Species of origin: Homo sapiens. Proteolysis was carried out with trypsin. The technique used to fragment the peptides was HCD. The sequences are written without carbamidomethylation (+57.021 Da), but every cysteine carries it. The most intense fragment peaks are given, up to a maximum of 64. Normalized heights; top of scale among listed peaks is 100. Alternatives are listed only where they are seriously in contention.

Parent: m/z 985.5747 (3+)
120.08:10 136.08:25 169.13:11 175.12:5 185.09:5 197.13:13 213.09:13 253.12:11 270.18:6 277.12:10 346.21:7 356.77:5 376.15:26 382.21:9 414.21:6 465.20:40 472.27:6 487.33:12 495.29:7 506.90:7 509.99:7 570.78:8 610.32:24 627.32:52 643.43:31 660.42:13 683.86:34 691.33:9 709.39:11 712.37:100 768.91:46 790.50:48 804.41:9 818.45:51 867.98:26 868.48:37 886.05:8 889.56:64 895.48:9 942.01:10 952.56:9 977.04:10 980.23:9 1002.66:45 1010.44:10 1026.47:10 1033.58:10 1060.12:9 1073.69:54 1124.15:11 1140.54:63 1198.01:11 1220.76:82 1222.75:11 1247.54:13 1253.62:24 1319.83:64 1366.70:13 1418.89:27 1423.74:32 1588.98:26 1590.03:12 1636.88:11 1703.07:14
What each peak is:
| m/z | ion |
|---|---|
| 120.08 | imm F |
| 169.13 | a2 |
| 197.13 | b2 |
| 270.18 | int(GLV) |
| 346.21 | int(VVF) |
| 487.33 | y4 |
| 610.32 | b6 |
| 643.43 | y6 |
| 660.42 | y12^2+ |
| 709.39 | b7 |
| 790.50 | y7 |
| 889.56 | y8 |
| 1002.66 | y9 |
| 1026.47 | b10 |
| 1073.69 | y10 |
| 1140.54 | b11 |
| 1220.76 | y11 |
| 1253.62 | b12 |
| 1319.83 | y12 |
| 1366.70 | b13 |
| 1418.89 | y13 |
| 1423.74 | b14 |
| 1588.98 | y15 |
Ranking:
1. PVVGQEVEGMNILGLVVFAIVFGVALRK [0.40]
2. VPVGQEVEGMNILGLVVFAIVFGVALRK [0.35]